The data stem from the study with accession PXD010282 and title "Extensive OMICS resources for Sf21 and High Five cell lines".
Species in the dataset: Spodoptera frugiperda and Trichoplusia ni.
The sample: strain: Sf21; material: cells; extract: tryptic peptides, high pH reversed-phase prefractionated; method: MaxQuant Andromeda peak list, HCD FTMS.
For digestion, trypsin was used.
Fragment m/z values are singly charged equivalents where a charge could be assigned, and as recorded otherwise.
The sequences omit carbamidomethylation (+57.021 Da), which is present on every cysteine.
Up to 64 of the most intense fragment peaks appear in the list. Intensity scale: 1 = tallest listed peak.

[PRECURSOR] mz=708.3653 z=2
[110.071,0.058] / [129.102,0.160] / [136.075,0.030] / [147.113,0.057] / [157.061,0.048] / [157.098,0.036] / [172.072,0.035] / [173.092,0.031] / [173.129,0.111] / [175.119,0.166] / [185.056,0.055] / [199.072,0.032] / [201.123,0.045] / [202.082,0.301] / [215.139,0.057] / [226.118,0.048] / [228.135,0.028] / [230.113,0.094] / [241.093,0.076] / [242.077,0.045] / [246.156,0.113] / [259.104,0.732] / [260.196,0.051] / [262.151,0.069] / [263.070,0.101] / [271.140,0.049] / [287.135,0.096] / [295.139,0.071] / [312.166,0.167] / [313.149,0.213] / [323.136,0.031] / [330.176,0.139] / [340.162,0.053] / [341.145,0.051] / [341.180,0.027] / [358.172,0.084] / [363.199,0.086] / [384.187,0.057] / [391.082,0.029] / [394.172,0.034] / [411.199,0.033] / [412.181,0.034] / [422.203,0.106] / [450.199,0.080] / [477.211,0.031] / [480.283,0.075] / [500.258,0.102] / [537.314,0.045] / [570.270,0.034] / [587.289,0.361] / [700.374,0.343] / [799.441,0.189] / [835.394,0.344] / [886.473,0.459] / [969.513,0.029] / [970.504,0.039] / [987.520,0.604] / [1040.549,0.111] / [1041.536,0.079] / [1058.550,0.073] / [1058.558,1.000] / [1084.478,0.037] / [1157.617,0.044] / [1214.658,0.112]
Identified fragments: 175.119 y_1 | 262.151 y_2 | 363.199 y_3 | 500.258 y_4 | 587.289 y_5 | 700.374 y_6 | 799.441 y_7 | 886.473 y_8 | 987.520 y_9 | 1058.558 y_10 | 1157.617 y_11 | 1214.658 y_12 | 202.082 b_2 | 259.104 b_3 | 358.172 b_4 | 969.513 y_9-18 | 970.504 y_9-17 | 1040.549 y_10-18 | 1041.536 y_10-17 | 185.056 b_2-17 | 241.093 b_3-18 | 242.077 b_3-17 | 340.162 b_4-18 | 341.145 b_4-17 | 411.199 b_5-18 | 412.181 b_5-17 | 330.176 a_4 | 129.102 int(GV-28) | 157.098 int(GV) | 172.072 int(NG) | 173.092 int(AT) | 173.129 int(IS-28) | 201.123 int(IS) | 228.135 int(GVA) | 271.140 int(NGV) | 110.071 immonium H
Shortlist:
* SNGVATSVISHTSR (very strong)
PTMs: none
Elemental formula: C57H98N20O22
Monoisotopic mass: 1414.7165 Da
Mass error: -0.3 ppm
Explained intensity: 73%
Cleavages seen: 12 of 13
Measured neutral mass: 1414.716 Da
Order taken from the database: S1-N2